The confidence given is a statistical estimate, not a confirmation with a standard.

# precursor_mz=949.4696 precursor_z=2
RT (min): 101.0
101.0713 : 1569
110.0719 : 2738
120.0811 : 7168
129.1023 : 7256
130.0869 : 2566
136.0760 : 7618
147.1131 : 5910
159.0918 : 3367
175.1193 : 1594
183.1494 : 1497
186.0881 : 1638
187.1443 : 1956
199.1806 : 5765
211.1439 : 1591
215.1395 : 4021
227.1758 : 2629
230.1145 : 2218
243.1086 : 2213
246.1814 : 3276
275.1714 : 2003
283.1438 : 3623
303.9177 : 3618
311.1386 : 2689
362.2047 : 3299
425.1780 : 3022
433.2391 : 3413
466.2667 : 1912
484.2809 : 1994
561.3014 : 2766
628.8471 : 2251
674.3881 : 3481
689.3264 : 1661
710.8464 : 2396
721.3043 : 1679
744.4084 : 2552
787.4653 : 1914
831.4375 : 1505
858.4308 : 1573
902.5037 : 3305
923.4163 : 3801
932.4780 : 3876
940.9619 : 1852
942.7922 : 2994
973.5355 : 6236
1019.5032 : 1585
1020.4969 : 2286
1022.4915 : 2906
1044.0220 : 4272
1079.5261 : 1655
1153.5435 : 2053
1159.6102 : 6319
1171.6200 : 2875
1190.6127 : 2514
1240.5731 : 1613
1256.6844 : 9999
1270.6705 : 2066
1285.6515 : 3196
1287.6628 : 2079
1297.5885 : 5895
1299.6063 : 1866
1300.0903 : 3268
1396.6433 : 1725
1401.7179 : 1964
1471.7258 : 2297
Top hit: TLVSTVGSMVFSEGEAQR [secure]
Protein: Ribosome-binding protein 1 (Rrbp1, Q99PL5) | Protein positions: 855-872 | Species: Mus musculus
Marked peaks: immonium F (120.0811); y12 (1297.5885); b2 (215.1395); y8 (923.4163); y9 (1022.4915); y10 (1153.5435); b5-H2O (484.2809); a2 (187.1443); parent-NH3 2+ (940.9619); y13 (1396.6433); y6 (689.3264); y11 (1240.5731); y1 (175.1193); b9-H2O (858.4308); immonium Q (101.0713)
Apparently also in the isolation window: YFNANQWADILQASGAK, 2+, precursor 948.97. Ions: y1 (147.1131); y3 (275.1714); b2 (311.1386); y4 (362.2047); y5 (433.2391); y6 (561.3014); y7 (674.3881); y8 (787.4653); y10 (973.5355); y11 (1159.6102); y13 (1401.7179)

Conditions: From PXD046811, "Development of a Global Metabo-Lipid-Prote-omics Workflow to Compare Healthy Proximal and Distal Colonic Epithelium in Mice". Species sampled: Mus musculus. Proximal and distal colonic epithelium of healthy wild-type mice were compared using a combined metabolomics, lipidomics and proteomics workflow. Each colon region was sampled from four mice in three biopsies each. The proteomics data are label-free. Conditions of this sample: genotype: wild type; health: healthy. The proteins had been digested by trypsin. MS instrument: Q Exactive HF-X | fragmentation: HCD.